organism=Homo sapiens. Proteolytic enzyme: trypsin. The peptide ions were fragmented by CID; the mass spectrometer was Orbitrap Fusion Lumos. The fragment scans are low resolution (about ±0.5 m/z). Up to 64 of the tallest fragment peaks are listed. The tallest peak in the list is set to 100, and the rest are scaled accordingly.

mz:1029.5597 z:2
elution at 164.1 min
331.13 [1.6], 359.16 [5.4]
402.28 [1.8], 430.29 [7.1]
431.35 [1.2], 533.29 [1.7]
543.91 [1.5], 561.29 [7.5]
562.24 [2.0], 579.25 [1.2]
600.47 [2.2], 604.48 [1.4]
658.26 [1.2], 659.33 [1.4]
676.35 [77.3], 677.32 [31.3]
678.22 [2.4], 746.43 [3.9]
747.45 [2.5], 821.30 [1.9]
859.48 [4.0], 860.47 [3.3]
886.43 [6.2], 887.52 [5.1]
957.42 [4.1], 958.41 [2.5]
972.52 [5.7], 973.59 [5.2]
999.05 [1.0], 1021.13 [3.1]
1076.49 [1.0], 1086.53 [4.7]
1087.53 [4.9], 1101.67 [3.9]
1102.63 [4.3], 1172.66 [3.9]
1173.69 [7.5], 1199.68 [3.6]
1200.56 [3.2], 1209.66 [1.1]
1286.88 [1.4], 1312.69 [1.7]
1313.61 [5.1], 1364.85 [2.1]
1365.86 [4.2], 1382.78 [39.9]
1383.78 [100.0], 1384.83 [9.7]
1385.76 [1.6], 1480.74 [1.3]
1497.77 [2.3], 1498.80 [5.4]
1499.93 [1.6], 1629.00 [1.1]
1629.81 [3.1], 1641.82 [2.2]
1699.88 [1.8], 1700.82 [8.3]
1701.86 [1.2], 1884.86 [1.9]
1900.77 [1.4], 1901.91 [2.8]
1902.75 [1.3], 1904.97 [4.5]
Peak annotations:
b1	359.16
a2	402.28
a3	533.29
b3	561.29
b3 13C	562.24
b4-H2O	658.26
y6	659.33
b4	676.35
b4 13C	677.32
y7	746.43
y8	859.48
b6	886.43
b7	957.42
b7 13C	958.41
y9	972.52
b8	1086.53
y10	1101.67
y11	1172.66
b9	1199.68
b9 13C	1200.56
b10	1312.69
y13-H2O	1364.85
y13-NH3	1365.86
y13	1382.78
y14	1497.77
Sequences that fit: {"(tmt)-EAMDPIAELLSQLSGVR": "secure"}
Mods: a TMT 6/10/11-plex tag on the N-terminus | Molecular formula: C86[13C]4H153N22[15N]O29S | Calculated mass: 2057.1030 Da | Mass error: +0.9 ppm | Explained intensity: 51% | Cleavages seen: 9 of 16 | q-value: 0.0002 | Source protein: E3 ubiquitin-protein ligase KCMF1 (KCMF1, Q9P0J7) | Protein positions: 194-210 | Measured neutral mass: 2057.105 Da | Order not fixed by the main ion series: A2-M3, P5-I6, Q12-R17